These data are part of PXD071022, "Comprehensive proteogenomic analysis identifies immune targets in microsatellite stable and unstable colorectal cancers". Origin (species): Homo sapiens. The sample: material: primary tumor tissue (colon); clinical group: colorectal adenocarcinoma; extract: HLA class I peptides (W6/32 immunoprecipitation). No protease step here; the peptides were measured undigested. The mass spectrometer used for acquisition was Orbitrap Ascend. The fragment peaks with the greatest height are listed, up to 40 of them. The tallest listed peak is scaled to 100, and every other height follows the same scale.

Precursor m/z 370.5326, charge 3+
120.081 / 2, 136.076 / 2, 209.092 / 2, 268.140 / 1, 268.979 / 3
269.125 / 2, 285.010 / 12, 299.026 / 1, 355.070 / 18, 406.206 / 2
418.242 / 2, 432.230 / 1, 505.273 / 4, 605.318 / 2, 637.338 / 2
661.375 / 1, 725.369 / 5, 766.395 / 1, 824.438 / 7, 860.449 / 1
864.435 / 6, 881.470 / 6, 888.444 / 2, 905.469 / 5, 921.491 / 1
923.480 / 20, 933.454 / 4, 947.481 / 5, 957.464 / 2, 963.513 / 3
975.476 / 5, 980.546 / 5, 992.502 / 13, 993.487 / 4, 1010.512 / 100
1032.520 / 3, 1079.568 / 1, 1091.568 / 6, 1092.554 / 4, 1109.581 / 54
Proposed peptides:
1. ERYRSGRSV - 99%
Modified residues: none | Molecular formula: C45H76N18O15 | Theoretical neutral mass: 1108.5738 Da | Mass error: +2.0 ppm | Intensity explained: 34% | Observed mass: 1108.576 Da | Order taken from the database: G6-R7
Peaks accounted for: 136.08 = immonium Y, 268.14 = b2-H2O, 269.13 = b2-NH3, 418.24 = y4, 505.27 = y5, 605.32 = b4, 661.38 = y6, 824.44 = y7, 888.44 = b7-NH3, 905.47 = b7, 963.51 = y8-NH3, 975.48 = b8-NH3, 980.55 = y8, 992.50 = b8, 1109.58 = precursor